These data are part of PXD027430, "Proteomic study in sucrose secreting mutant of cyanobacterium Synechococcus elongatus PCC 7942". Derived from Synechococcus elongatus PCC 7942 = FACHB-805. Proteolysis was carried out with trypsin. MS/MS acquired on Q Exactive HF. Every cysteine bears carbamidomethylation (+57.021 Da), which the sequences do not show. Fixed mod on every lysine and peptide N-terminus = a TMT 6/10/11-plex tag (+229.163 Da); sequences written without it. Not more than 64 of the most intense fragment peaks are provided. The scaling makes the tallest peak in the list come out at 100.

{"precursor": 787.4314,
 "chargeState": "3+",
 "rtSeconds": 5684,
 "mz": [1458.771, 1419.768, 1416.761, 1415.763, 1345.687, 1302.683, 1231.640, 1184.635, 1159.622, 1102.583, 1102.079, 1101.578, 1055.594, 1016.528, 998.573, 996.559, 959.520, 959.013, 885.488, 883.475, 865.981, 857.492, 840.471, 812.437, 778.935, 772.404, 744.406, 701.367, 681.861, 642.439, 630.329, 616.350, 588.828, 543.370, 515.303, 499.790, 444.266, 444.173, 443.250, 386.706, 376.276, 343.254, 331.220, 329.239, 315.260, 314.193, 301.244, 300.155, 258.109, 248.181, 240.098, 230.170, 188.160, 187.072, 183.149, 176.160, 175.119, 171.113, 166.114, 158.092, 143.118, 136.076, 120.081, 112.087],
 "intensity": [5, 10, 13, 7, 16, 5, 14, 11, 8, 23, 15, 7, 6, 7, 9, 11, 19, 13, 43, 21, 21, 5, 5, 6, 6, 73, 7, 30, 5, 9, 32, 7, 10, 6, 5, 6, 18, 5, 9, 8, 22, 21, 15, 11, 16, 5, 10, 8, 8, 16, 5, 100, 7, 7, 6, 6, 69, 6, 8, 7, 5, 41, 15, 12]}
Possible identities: {"VDADAALLGEYIAQQLERR": 0.99}
Monoisotopic mass: 2359.2699 Da
Precursor error: +1.1 ppm
Share of listed intensity explained: 72%
Backbone bonds with an ion: 12 of 18
Fragment assignments: 175.119 -> y1+ | 331.220 -> y2+ | 166.114 -> y2++ | 588.828 -> y9++ | 681.861 -> y11++ | 865.981 -> y15++ | 959.013 -> y17++ | 1016.528 -> y18++ | 329.239 -> b1+ | 444.266 -> b2+ | 515.303 -> b3+ | 630.329 -> b4+ | 701.367 -> b5+ | 772.404 -> b6+ | 885.488 -> b7+ | 998.573 -> b8+ | 1055.594 -> b9+ | 1184.635 -> b10+ | 158.092 -> y1-NH3+ | 314.193 -> y2-NH3+ | 812.437 -> y6-NH3+ | 883.475 -> y7-NH3+ | 996.559 -> y8-NH3+ | 1159.622 -> y9-NH3+ | 1345.687 -> y11-NH3+ | 1458.771 -> y12-NH3+ | 301.244 -> a1+ | 744.406 -> a6+ | 857.492 -> a7+ | 143.118 -> internal-LG-CO | 171.113 -> internal-LG | 187.072 -> internal-DA | 258.109 -> internal-ADA | 300.155 -> internal-LGE | 112.087 -> imm R-NH3 | 136.076 -> imm Y | 230.170 -> whole tag | 959.520 -> y17++ isotope